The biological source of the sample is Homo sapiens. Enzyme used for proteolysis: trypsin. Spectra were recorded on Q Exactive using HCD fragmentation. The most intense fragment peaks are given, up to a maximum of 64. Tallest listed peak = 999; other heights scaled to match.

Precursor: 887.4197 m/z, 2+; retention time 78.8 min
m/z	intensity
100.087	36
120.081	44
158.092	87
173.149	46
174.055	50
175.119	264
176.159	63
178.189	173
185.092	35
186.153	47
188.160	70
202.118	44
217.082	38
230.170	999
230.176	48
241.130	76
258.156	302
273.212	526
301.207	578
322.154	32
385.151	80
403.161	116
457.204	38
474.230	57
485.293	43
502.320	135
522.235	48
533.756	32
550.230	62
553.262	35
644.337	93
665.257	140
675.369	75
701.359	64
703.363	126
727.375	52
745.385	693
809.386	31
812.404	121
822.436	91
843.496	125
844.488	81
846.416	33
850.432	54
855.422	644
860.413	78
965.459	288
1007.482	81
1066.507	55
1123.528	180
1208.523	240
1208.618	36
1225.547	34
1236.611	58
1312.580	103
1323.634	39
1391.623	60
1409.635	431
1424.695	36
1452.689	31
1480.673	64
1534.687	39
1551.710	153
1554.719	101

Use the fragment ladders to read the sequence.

The 2+ precursor ion, m/z 887.4197, has neutral mass 1772.825 Da.

Reading from the C-terminal end, the y series starts at water plus a proton (19.018):
y1 175.119: +156.101 = R
y2 322.154: +147.035 = M(+15.99)
y? 809.386: +487.232 = unidentified residues
End of the y ladder to MH+: 964.45 = unidentified residues

The b ladder begins at 1.007 (a proton) and is read from the N-terminus:
b1 301.207: +300.200 = A with the terminal +229.16
b3 485.293: +184.086 = a mass that would fit P + S
b? 703.363: +218.070 = a mass that would fit A + M(+15.99), or M + S
b? 850.432: +147.069 = F
b? 965.459: +115.027 = D
b? 1066.507: +101.048 = T
b? 1123.528: +57.021 = G
b? 1236.611: +113.083 = L/I
b? 1323.634: +87.023 = S
b? 1452.689: +129.055 = E
From the last b ion to the whole peptide (MH+, less water): 303.13 = a mass that would fit M(+15.99) + R

So far the sequence reads [TMT6plex]-A(184.086 Da)(218.070 Da)FDTGLSEM[Oxidation]R, with masses in place of the unread parts. Read L as L or I.

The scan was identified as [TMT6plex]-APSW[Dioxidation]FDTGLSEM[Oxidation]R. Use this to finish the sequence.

PS weighs 184.085, for the gap of 184.086.
W[Dioxidation] weighs 218.069, for the gap of 218.070.
The whole peptide comes to 1772.824 Da, against 1772.825 measured.

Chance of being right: 90%
Fragment matches: 120.081 [Imm-F] | 158.092 [y1-NH3+] | 175.119 [y1+] | 230.170 [whole tag] | 258.156 [y2-CH4SO+] | 273.212 [a1+] | 301.207 [b1+] | 322.154 [y2+] | 385.151 [int PSW[Dioxidation]-H2O] | 403.161 [int PSW[Dioxidation]] | 474.230 [y4-CH4SO+] | 485.293 [b3+] | 550.230 [int PSW[Dioxidation]F] | 644.337 [y6-CH4SO+] | 665.257 [int PSW[Dioxidation]FD] | 675.369 [a4+] | 703.363 [b4+] | 745.385 [y7-CH4SO+] | 809.386 [y7+] | 822.436 [a5+] | 850.432 [b5+] | 855.422 [precursor-CH4SO++] | 860.413 [y8-CH4SO+] | 965.459 [b6+] | 1007.482 [y9-CH4SO+] | 1066.507 [b7+] | 1123.528 [b8+] | 1208.618 [a9+] | 1225.547 [y10-CH4SO+] | 1236.611 [b9+] | 1312.580 [y11-CH4SO+] | 1323.634 [b10+] | 1409.635 [y12-CH4SO+] | 1424.695 [a11+] | 1452.689 [b11+]